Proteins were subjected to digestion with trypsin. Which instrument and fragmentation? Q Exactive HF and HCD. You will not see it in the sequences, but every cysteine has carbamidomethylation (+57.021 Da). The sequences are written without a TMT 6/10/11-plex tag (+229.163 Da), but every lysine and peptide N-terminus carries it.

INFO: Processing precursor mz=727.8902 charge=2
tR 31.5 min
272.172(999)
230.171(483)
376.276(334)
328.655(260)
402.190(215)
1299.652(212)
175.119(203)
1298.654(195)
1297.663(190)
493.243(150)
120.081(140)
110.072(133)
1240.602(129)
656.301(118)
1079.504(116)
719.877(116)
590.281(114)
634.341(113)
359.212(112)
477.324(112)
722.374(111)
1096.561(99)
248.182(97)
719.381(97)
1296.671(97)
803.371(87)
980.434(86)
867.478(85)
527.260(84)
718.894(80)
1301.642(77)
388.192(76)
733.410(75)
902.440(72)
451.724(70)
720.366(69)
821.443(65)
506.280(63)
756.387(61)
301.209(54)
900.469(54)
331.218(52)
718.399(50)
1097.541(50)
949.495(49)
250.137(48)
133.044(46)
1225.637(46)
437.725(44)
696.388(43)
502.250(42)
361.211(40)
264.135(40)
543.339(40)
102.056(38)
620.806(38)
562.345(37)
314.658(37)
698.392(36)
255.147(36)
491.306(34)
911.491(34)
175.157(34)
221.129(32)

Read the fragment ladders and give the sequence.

Precursor record: m/z 727.8902 | charge 2+ | neutral mass 1453.766 Da.

Here is the y series, read from the C-terminus and starting from water plus a proton (19.018):
y1 376.276: +357.258 = K(+229.16)
y2 491.306: +115.030 = D
y3 562.345: +71.039 = A
y4 722.374: +160.029 = C(+57.02)
y5 821.443: +99.069 = V
y6 949.495: +128.052 = Q
y7 1096.561: +147.066 = F
Going from the last y ion to the whole peptide (MH+): 358.21 = E with the terminal +229.16

b series, reading in from the N-terminus, initial value a proton (1.007):
b1 359.212: +358.205 = E with the terminal +229.16
b2 506.280: +147.068 = F
b3 634.341: +128.061 = Q
b4 733.410: +99.069 = V
b? 1079.504: +346.094 = a gap, perhaps C(+57.02) + W
Taking water and the last b ion from MH+ leaves 357.26 = K(+229.16)

Matched peptide: EFQVCADK. Calculated mass: 1453.764 Da.

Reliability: 99%
Peak annotations:
* 102.056 = imm E
* 120.081 = imm F
* 133.044 = imm C(cam)
* 230.171 = whole tag
* 331.218 = a(1)
* 359.212 = b(1)
* 376.276 = y(1)
* 491.306 = y(2)
* 506.280 = b(2)
* 562.345 = y(3)
* 634.341 = b(3)
* 718.894 = p-H2O^2+
* 719.381 = p-NH3^2+
* 719.877 = p-NH3^2+ 13C
* 722.374 = y(4)
* 733.410 = b(4)
* 821.443 = y(5)
* 949.495 = y(6)
* 1079.504 = b(7)
* 1096.561 = y(7)